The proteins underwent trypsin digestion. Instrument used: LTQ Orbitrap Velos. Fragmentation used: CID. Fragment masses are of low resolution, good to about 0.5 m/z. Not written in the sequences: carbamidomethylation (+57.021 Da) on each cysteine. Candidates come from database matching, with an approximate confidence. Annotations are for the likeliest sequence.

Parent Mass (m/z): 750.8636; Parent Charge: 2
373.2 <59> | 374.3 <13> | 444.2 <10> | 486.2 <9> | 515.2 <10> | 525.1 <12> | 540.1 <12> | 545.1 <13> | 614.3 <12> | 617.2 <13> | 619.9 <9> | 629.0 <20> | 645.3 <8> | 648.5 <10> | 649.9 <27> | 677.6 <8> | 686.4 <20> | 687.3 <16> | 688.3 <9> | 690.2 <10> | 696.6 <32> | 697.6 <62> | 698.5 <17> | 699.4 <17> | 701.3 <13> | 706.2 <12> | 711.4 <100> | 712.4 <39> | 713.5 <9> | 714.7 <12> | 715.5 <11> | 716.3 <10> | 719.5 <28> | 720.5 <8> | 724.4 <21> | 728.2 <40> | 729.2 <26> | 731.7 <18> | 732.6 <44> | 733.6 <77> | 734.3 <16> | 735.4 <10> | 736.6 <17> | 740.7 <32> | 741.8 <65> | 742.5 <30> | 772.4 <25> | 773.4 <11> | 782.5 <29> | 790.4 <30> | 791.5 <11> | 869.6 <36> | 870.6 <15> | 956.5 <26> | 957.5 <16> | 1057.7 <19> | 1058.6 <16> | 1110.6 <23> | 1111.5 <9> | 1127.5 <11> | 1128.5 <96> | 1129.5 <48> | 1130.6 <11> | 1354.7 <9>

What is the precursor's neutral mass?
It comes to 1499.713 Da, via (m/z − 1.00728) × 2.

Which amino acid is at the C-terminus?
Residue: lysine (K).

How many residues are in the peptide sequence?
It has 14 residues.

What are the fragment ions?
y3 or b3 373.2
b4 444.2
y4 486.2
b6-H2O 614.3
y12++ 629.0
b7-H2O 701.3
y6 711.4
y6 iso1 712.4
precursor-H2O++ 741.8
b8-H2O 772.4
y7 782.5
b8 790.4
b8 iso1 791.5
y8 869.6
y8 iso1 870.6
y9 956.5
y9 iso1 957.5
y10 1057.7
b11-H2O 1110.6
b11-H2O iso1 1111.5
b11 or y11 1128.5
b13 1354.7

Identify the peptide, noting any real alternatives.
DEQATSSAPQLPEK (confidence 99%)

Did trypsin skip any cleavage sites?
No, none.

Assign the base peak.
m/z 711.4, ion y6, the last 6 residues (PQLPEK), charge 1+.